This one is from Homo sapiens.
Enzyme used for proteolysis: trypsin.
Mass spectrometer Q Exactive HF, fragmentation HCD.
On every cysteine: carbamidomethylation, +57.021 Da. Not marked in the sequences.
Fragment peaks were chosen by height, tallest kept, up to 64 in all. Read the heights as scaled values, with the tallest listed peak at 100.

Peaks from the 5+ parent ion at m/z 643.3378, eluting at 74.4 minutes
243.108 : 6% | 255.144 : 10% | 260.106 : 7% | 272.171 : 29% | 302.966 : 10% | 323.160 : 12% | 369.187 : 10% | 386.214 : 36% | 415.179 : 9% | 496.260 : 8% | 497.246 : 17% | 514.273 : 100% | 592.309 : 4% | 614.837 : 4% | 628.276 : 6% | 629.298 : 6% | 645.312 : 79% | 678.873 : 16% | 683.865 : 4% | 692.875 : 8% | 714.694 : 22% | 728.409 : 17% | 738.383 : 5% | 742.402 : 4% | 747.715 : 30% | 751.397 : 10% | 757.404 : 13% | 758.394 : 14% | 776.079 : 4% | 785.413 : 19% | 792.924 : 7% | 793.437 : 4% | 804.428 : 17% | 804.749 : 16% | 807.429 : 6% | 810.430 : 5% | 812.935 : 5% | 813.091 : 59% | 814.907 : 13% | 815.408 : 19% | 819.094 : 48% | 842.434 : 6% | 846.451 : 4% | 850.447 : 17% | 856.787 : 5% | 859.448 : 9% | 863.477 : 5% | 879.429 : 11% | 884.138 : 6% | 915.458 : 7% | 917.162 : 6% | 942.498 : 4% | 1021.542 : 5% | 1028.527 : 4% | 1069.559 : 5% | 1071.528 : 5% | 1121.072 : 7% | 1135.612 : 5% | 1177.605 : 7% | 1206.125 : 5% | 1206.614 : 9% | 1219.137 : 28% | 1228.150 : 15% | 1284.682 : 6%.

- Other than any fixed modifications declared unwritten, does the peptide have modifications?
  None.

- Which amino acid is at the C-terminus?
  Arginine, R.

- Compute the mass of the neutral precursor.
  First m/z − 1.00728, then × 5: 3211.653 Da.

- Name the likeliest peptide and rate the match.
  ADIDLTKRAGELTEDEVERVITIMQNPR (confidence 0.99)

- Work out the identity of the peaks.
  243.108 int. QN | 255.144 y(2)-NH3+ | 260.106 int. MQ | 272.171 y(2)+ | 323.160 y(5)++ | 369.187 y(3)-NH3+ | 386.214 y(3)+ | 415.179 b(4)+ | 496.260 y(4)-H2O+ | 497.246 y(4)-NH3+ | 514.273 y(4)+ | 645.312 y(5)+ | 678.873 y(11)++ | 683.865 b(13)-H2O++ | 692.875 b(13)++ | 714.694 b(19)+++ | 728.409 y(12)++ | 747.715 b(20)+++ | 757.404 b(7)+ | 758.394 y(6)+ | 785.413 b(21)+++ | 792.924 y(13)++ | 814.907 b(15)++ | 815.408 b(15)++ M+1 | 819.094 b(22)+++ | 850.447 y(14)++ | 856.787 b(23)+++ | 859.448 y(7)+ | 879.429 b(16)++ | 1071.528 b(19)++ | 1121.072 b(20)++ | 1177.605 b(21)++ | 1219.137 b(22)-H2O++ | 1284.682 b(23)++

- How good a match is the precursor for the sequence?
  The mass error is +0.6 ppm, as the calculated m/z is 643.3374.

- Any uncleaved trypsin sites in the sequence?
  Missed cleavage count: 3; located after K7, R8 and R19.

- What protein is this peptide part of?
  Small ribosomal subunit protein uS13 (RPS18, P62269), residues 48 to 75.